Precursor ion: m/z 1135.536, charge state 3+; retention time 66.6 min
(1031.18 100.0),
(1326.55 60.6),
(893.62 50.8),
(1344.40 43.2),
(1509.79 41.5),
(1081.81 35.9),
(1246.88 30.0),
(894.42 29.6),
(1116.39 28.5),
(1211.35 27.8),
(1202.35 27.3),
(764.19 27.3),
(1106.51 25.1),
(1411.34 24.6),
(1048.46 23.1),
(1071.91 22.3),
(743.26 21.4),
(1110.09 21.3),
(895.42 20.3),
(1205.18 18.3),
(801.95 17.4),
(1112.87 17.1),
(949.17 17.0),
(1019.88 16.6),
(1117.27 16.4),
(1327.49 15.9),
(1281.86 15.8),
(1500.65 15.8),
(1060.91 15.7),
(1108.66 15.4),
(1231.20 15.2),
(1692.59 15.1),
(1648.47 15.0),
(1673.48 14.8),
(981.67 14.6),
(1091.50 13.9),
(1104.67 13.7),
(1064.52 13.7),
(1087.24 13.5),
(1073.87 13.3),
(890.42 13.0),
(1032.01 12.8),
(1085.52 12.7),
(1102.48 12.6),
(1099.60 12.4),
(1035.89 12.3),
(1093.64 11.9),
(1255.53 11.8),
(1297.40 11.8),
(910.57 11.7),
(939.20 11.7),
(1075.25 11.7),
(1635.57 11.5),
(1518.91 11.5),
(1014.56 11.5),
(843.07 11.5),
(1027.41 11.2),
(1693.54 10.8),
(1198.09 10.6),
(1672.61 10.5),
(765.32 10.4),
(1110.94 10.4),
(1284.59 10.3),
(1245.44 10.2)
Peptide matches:
- EAELAAGEAAAGDSTPGSSPSSLYYEEPLGQPPR (strong)
Modifications: none | Molecular formula: C146H222N38O56 | Matched intensity: 34% | Bond coverage: 7 of 33 | Precursor neutral mass: 3403.586 Da | Order not shown by the fragments: E1-A9, A10-S14, P16-S19, S21-E26, P28-R34
Assigned peaks:
mz,ion
764.19,y7
765.32,y7 isotope
893.62,y8
1031.18,y19++
1081.81,y20++
1281.86,y25++
1326.55,b15-H2O
1327.49,b15-H2O isotope
1344.40,b15
1509.79,b31-H2O++
1635.57,y14
1672.61,b19

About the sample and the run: Digestion: trypsin. Fragmentation was carried out by CID. MS2 resolution: low (0.5 m/z tolerance).